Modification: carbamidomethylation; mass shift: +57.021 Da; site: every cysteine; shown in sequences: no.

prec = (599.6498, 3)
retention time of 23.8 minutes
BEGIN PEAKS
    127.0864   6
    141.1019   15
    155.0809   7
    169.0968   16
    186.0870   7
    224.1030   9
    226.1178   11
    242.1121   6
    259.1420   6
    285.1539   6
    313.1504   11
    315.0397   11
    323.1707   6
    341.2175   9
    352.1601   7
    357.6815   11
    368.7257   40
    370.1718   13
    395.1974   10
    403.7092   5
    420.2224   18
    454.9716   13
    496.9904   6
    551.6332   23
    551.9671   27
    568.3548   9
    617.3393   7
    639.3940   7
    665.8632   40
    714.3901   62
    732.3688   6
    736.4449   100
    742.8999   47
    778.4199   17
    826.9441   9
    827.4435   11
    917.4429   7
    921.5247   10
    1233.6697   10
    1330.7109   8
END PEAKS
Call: GSPAGPPPSQGQPAARPPK
Assignment confidence: 99%
Lower-ranked matches: nothing close
Modified residues: none | Mass error: -3.0 ppm | Explained intensity: 88% | Bonds covered: 11 of 18 | Source protein: Protein cramped-like (CRAMP1, Q96RY5) | Residues: 644-662 | Species: Homo sapiens | Order not fixed by the main ion series: G1-S2, P8-Q10, G11-Q12, A15-R16, P17-K19
Marked peaks: 127.0864 (int(GP-CO)) | 141.1019 (int(PA-CO)) | 155.0809 (int(GP)) | 169.0968 (int(PA)) | 186.0870 (int(QG)) | 224.1030 (b3-H2O) | 226.1178 (int(QP)) | 242.1121 (b3) | 285.1539 (a4) | 313.1504 (b4) | 323.1707 (int(PAGP)) | 341.2175 (y3) | 352.1601 (b5-H2O) | 368.7257 (y7^2) | 370.1718 (b5) | 420.2224 (int(PAGPP)) | 551.6332 (y17^3) | 551.9671 (y17^3 isotope) | 568.3548 (y5) | 617.3393 (y12^2) | 639.3940 (y6) | 665.8632 (y13^2) | 714.3901 (y14^2) | 736.4449 (y7) | 742.8999 (y15^2) | 778.4199 (y16^2) | 826.9441 (y17^2) | 827.4435 (y17^2 isotope) | 921.5247 (y9) | 1233.6697 (y12) | 1330.7109 (y13)

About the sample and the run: Species of origin: Homo sapiens. Protease: trypsin. Tandem mass spectra were obtained by HCD.